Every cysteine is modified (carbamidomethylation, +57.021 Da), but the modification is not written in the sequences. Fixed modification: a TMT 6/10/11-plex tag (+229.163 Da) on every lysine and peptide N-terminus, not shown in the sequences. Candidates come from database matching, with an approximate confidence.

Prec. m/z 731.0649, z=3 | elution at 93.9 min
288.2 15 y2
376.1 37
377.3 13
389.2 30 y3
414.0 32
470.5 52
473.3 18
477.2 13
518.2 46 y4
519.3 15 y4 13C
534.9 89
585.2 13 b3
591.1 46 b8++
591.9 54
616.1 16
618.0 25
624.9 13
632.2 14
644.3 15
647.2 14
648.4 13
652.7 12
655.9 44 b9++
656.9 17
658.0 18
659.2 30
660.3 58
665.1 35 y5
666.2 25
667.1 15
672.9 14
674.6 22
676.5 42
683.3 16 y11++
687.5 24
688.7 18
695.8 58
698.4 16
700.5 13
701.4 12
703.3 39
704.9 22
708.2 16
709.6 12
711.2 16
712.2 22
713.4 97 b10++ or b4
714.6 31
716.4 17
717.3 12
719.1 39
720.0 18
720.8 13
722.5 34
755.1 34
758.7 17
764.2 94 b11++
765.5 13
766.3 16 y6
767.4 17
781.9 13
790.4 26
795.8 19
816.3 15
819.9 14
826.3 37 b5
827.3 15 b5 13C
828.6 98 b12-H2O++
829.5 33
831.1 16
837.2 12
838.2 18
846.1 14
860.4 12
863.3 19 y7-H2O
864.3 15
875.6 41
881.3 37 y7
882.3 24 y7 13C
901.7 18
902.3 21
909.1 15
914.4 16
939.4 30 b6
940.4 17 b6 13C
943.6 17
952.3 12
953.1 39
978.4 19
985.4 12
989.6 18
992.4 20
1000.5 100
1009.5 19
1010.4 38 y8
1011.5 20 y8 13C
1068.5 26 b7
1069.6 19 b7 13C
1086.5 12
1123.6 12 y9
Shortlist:
- NIQQIIEIEDTFETLR (prob. 0.99)
PTMs: only the fixed ones | Molecular formula: C94[13C]4H160N23[15N]O32 | Calculated monoisotopic mass: 2190.1735 Da | Mass error: -0.3 ppm | Share of listed intensity explained: 33% | Bonds covered: 11 of 15

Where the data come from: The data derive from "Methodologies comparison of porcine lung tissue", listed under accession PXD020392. Material from Sus scrofa domesticus was analysed. The sample: material: lung tissue; tmt mix: control and hydrogen sulfide inhalation lung samples; fraction: fraction 4. The proteins underwent trypsin digestion. Setup: Orbitrap Fusion Lumos, CID. The fragment scans are low resolution (about ±0.5 m/z).